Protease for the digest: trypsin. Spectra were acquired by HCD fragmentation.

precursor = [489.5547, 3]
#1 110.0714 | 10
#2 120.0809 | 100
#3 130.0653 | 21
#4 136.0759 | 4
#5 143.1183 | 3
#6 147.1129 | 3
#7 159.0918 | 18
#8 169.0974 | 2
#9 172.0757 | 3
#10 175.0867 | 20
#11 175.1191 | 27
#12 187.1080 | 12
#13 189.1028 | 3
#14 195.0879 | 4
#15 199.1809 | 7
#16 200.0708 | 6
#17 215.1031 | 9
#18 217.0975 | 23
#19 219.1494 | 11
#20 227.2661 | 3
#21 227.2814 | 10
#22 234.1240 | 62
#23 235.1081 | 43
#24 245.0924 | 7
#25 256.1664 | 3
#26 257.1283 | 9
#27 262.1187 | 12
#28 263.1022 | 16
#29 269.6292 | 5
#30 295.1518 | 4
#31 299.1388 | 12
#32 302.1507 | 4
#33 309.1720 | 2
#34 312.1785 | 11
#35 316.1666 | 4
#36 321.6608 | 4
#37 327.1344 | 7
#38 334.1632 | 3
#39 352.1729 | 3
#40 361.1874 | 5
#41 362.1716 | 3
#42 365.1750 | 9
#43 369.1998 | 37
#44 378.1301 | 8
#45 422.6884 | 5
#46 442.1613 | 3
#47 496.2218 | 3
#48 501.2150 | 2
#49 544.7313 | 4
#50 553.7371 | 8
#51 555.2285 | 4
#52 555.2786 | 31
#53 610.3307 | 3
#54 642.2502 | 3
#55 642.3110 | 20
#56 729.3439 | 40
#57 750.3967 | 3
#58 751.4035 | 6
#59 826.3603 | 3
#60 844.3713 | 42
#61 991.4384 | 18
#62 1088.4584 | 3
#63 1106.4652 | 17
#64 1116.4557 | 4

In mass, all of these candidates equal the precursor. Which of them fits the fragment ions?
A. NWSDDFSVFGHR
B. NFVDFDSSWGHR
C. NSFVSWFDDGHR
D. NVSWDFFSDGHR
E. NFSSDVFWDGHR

The answer is B, NFVDFDSSWGHR. Matches (b and y ions) = 3 for A, 16 for B, 3 for C, 3 for D and 4 for E.

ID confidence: confident, 99%
Identified fragments:
110.0714,imm. H
120.0809,imm. F
159.0918,imm. W
175.1191,y1+
187.1080,VD-CO internal
195.0879,GH internal
215.1031,VD internal
234.1240,a2+
235.1081,DF-CO internal
245.0924,b2-NH3+
262.1187,b2+
263.1022,DF internal
269.6292,y4-NH3++
295.1518,y2-NH3+
312.1785,y2+
321.6608,y5++
352.1729,y3-NH3+
361.1874,b3+
362.1716,FVD internal
365.1750,y6++
369.1998,y3+
378.1301,DFD internal
422.6884,y7++
496.2218,y8++
544.7313,y9-H2O++
553.7371,y9++
555.2786,y4+
642.3110,y5+
729.3439,y6+
826.3603,y7-H2O+
844.3713,y7+
991.4384,y8+
1088.4584,y9-H2O+
1106.4652,y9+